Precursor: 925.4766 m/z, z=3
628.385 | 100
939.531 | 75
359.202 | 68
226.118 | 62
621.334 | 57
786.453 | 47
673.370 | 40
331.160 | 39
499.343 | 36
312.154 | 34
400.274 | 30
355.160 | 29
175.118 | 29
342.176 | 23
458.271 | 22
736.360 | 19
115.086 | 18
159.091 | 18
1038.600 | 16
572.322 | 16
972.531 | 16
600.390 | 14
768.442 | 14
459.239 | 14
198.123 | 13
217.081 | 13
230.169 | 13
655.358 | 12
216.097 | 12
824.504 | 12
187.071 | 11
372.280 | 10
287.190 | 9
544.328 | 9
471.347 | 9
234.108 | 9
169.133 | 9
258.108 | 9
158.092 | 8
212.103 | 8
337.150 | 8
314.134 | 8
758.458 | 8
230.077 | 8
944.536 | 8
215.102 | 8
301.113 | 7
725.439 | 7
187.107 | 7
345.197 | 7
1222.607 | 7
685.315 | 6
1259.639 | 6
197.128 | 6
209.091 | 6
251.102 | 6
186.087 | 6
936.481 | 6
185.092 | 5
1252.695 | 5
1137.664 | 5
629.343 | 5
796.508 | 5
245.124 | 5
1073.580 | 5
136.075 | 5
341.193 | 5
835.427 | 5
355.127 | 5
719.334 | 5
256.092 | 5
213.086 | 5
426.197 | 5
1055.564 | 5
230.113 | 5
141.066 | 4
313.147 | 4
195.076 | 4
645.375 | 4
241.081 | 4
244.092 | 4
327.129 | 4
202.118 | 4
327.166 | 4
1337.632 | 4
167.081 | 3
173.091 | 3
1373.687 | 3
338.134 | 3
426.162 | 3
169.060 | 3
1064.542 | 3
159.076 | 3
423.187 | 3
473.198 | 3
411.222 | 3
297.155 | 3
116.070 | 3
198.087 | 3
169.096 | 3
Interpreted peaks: {"imm(Y)": 136.075, "int GT-H2O": 141.066, "y1-NH3": 158.092, "int GT": 159.076, "int PS-H2O": 167.081, "int PV-CO": 169.133, "y1": 175.118, "int PS": 185.092, "int NA": 186.087, "int AD": 187.071, "int VD-CO": 187.107, "int PV": 197.128, "int TQ-CO": 202.118, "int TQ-H2O": 212.103, "int VD": 215.102, "int DN": 230.077, "int TQ": 230.113, "intact tag": 230.169, "int ADG": 244.092, "y2-NH3": 245.124, "b1": 287.190, "int DNA": 301.113, "int PVD": 312.154, "int TQT-H2O": 313.147, "int TQT": 331.160, "y3-H2O": 341.193, "y3-NH3": 342.176, "y3": 359.202, "a2": 372.280, "b2": 400.274, "int PVDV": 411.222, "y4": 458.271, "a3": 471.347, "b3": 499.343, "a4": 600.390, "y5": 621.334, "b4": 628.385, "y6-NH3": 719.334, "b5": 725.439, "y6": 736.360, "a6": 796.508, "b6": 824.504, "y7": 835.427, "y8": 936.481, "b7": 939.531, "b8": 1038.600, "y9": 1064.542, "b9": 1137.664, "y11": 1222.607, "b10": 1252.695, "y12": 1337.632}
Match: [TMT6plex]-GLVEPVDVVDNADGTQTVN[Deamidated]YVPSR (prob. 0.99)
Precursor mass error: +3.8 ppm
Share of listed intensity explained: 61%
Cleavages seen: 20 of 23
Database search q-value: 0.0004
Measured neutral mass: 2773.408 Da
Residues whose order the peaks leave open: N11-A12, G14-T15, P22-S23

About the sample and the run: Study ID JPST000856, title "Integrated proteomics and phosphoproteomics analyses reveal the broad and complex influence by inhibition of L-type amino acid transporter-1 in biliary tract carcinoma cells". Species: Homo sapiens. Sample conditions: strain: KKU-213; material: biliary tract cancer cells; extract: whole proteome. Cleaved with trypsin. The experiment used Q Exactive as its mass spectrometer.